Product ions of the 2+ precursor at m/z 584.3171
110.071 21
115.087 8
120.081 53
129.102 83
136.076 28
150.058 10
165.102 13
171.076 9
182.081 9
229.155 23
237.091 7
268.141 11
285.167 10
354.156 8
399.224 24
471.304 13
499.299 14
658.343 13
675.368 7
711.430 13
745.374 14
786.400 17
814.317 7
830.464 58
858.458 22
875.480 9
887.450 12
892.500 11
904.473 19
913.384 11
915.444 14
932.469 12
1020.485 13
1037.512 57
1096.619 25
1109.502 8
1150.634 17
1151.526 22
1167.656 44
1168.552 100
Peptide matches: {"FQQRQGLKY": "99%"}
Chemical formula: C53H82N16O14 | Calculated monoisotopic mass: 1166.6196 Da | Bonds covered: 4 of 8 | From protein: F-box only protein 3 (FBXO3, Q9UK99) | Protein positions: 184-192 | Order not shown by the fragments: F1-Q2, Q3-G6
Fragment annotation:
182.08,y1
892.50,y7
745.37,b6
858.46,b7
875.48,y7-NH3
830.46,a7
120.08,Imm-F
136.08,Imm-Y

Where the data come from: The biological source of the sample is Homo sapiens. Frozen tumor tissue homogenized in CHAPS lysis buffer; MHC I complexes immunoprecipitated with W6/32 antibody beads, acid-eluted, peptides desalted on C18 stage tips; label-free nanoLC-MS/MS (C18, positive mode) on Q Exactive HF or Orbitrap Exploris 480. Sample conditions: material: lung tumor tissue; clinical group: non-small cell lung carcinoma; extract: MHC class I immunoprecipitation (W6/32), eluted peptides. These peptides were analyzed without prior protease digestion.